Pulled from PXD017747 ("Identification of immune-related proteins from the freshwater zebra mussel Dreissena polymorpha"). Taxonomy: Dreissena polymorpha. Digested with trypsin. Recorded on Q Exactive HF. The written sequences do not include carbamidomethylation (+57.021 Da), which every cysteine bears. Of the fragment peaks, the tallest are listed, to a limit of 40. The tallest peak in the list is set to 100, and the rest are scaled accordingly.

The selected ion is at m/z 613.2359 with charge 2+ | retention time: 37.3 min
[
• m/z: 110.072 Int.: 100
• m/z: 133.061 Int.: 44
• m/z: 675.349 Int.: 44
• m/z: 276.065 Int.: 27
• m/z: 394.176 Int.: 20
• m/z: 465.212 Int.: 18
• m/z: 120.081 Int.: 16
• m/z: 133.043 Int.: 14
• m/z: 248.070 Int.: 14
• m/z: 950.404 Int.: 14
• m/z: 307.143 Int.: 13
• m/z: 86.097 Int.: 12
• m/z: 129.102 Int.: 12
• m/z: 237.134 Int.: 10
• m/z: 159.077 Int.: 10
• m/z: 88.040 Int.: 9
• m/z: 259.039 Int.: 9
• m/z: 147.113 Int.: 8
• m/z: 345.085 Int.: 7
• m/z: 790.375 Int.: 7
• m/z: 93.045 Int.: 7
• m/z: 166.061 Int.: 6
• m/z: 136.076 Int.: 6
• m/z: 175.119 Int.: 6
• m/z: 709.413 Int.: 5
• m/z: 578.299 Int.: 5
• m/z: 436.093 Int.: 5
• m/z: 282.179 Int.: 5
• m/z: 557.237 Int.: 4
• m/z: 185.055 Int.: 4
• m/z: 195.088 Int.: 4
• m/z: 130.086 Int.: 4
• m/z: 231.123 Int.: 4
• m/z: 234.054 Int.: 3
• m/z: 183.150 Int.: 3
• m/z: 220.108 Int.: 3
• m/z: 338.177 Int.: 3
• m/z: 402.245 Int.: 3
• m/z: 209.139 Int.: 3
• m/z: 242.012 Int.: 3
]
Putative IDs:
  DCCDPLASCK: 99%
Formula: C46H76N14O19S3
Theoretical neutral mass: 1224.4573 Da
Precursor mass error: -0.1 ppm
Share of listed intensity explained: 49%
Bond coverage: 8 of 9
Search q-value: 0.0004
From protein: Sushi, von Willebrand factor type A, EGF and pentraxin domain-containing protein 1 (DPMN_082738, A0A9D3Y9T2)
Protein positions: 286-295
Organism: Dreissena polymorpha
Neutral mass: 1224.457 Da
Order taken from the database: D1-C2
Fragment matches: 86.097 -> Imm-L/I, 88.040 -> a1, 129.102 -> y1-H2O, 130.086 -> y1-NH3, 133.043 -> Imm-C(cam), 147.113 -> y1, 159.077 -> int(AS), 248.070 -> a2, 276.065 -> b2, 282.179 -> int(PLA), 307.143 -> y2, 338.177 -> y6++, 394.176 -> y3, 436.093 -> b3, 465.212 -> y4, 578.299 -> y5, 675.349 -> y6, 790.375 -> y7, 950.404 -> y8